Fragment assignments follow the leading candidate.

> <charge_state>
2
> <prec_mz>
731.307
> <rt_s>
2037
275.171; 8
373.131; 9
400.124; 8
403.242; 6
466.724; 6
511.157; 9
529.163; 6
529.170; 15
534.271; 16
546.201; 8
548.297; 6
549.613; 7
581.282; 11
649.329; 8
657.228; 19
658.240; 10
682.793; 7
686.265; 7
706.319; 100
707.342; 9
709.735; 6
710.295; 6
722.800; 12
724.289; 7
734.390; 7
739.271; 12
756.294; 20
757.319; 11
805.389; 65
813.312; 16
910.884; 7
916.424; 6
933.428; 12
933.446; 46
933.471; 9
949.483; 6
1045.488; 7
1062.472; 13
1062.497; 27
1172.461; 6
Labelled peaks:
400.124 → b(3)+
511.157 → b(4)-H2O+
529.170 → b(4)+
534.271 → y(4)+
581.282 → y(10)++
657.228 → b(5)+
706.319 → y(6)+
722.800 → p-NH3++
739.271 → b(6)-NH3+
756.294 → b(6)+
805.389 → y(7)+
813.312 → b(7)+
916.424 → y(8)-NH3+
933.446 → y(8)+
1062.497 → y(9)+
1172.461 → b(10)+
Ranking:
#1 Y(+79.97)GVEQVGDMIDR, confident
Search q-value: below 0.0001 | Species: Homo sapiens | Neutral mass: 1460.599 Da | Order not fixed by the main ion series: Y1-G2, M9-I10, D11-R12

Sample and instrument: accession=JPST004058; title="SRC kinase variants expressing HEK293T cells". The sample analysed here came from Homo sapiens. Recorded for this sample: strain: HEK293T; material: cell lysate; extract: TiO2 phosphopeptide enrichment. Proteolysis was carried out with trypsin.